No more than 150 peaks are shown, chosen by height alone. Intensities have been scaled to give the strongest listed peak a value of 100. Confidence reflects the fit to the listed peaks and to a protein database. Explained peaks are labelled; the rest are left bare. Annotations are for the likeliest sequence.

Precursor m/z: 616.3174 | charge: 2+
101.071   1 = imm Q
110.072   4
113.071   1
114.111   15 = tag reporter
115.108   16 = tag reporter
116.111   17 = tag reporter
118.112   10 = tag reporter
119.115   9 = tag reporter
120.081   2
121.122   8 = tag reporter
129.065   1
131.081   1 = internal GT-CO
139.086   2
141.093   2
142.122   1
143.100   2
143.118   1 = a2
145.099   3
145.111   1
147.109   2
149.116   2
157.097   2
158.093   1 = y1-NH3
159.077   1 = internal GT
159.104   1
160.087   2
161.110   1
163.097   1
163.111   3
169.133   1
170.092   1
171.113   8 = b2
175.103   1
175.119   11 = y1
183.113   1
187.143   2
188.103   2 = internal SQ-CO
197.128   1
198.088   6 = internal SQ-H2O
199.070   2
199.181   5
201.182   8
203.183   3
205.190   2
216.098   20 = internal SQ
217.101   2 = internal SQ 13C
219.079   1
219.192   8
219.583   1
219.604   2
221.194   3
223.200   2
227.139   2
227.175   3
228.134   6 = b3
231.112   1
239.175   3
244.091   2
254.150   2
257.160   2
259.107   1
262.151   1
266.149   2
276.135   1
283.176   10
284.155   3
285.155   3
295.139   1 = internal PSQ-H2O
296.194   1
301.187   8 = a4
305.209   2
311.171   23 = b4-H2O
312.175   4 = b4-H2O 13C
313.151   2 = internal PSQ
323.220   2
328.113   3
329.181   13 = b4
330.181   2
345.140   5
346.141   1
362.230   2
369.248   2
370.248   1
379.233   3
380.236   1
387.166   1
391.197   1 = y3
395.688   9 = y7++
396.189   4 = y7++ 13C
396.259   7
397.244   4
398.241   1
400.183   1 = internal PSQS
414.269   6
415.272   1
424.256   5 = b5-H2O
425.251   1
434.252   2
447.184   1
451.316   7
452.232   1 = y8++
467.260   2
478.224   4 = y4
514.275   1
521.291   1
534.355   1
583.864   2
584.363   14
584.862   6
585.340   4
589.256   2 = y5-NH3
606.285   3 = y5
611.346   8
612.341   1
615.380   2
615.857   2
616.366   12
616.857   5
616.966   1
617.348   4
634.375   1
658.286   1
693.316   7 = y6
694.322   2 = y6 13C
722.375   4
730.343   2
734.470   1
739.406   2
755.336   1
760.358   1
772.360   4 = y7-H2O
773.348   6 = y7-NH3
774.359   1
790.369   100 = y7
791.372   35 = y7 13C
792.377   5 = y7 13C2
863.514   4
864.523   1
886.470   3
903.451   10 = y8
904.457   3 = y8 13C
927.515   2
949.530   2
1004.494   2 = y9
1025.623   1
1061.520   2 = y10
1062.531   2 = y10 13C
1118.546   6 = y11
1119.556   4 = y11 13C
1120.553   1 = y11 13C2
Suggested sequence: LGGTLPSQSSER - 99%
Modified residues: none
Chemical formula: C50H86N16O20
Calculated mass: 1230.6204 Da
Precursor error: -0.1 ppm
Cleavages seen: 10 of 11
Protein match: Putative basement membrane-specific heparan sulfate proteoglycan core protein isoform X11 (C7M84_005268, A0A3R7SUV3)
Residues: 851-862
Protein's organism: Penaeus vannamei
Precursor neutral mass: 1230.620 Da
Order not fixed by the main ion series: S10-E11

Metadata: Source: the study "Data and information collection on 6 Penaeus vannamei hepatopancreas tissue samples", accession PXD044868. In terms of species, the sample is from Penaeus vannamei. The sample: material: hepatopancreas; treatment: white spot syndrome virus infection; time: 12 h post infection. Proteolysis was carried out with trypsin. The measurements were made on Q Exactive HF.